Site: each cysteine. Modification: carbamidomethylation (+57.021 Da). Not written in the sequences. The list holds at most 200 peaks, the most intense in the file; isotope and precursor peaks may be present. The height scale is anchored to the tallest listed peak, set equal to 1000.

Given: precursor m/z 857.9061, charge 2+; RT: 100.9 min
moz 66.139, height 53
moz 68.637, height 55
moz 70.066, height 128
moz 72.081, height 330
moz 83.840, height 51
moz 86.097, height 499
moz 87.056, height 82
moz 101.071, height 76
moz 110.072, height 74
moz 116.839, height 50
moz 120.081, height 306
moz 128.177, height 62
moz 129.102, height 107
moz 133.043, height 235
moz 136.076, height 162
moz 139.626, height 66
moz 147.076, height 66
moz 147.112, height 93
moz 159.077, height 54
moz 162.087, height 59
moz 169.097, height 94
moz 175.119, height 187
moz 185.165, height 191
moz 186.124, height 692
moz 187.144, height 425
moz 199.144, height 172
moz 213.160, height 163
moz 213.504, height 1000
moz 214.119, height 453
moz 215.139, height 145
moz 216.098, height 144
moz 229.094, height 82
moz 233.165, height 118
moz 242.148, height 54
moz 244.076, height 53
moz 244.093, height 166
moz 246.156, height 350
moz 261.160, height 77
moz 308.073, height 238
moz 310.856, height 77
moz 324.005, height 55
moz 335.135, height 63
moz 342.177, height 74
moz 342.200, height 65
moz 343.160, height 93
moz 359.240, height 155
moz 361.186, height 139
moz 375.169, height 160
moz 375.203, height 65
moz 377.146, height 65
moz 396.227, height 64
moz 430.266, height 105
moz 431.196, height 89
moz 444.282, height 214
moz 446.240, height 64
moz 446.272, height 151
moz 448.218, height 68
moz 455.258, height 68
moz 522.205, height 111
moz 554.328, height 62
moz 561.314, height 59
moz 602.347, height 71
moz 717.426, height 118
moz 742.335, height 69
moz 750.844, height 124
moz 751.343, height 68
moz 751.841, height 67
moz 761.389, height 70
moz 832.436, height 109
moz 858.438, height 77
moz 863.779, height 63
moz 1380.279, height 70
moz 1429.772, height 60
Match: TICM[+15.9949]FDVDGTLSLAR
How sure: good, 90%
Modifications: oxidation on M4
Mass error: -5.2 ppm
Share of listed intensity explained: 34%
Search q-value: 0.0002
Taxon: Cryptococcus neoformans
Precursor neutral mass: 1713.798 Da
Stretches of unproven order: T1-I2, F5-D8, G9-L11
Peak labels:
  72.081 immonium V
  86.097 immonium L/I
  120.081 immonium F
  133.043 immonium C(cam)
  175.119 y1
  187.144 a2
  215.139 b2
  246.156 y2
  359.240 y3
  375.169 b3
  446.272 y4
  522.205 b4
  717.426 y7
  742.335 y13-NH3++
  750.844 y13++
  751.343 y13++ isotope
  751.841 y13++ 2nd isotope

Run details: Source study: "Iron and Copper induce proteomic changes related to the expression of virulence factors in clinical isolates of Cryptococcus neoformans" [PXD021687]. Derived from Cryptococcus neoformans VNI. The sample: strain: clinical isolate 2807 (VNI); material: cytoplasmic protein extract of yeast cells; medium: minimal medium. Proteolysis: trypsin. The mass spectrometer was Q Exactive HF.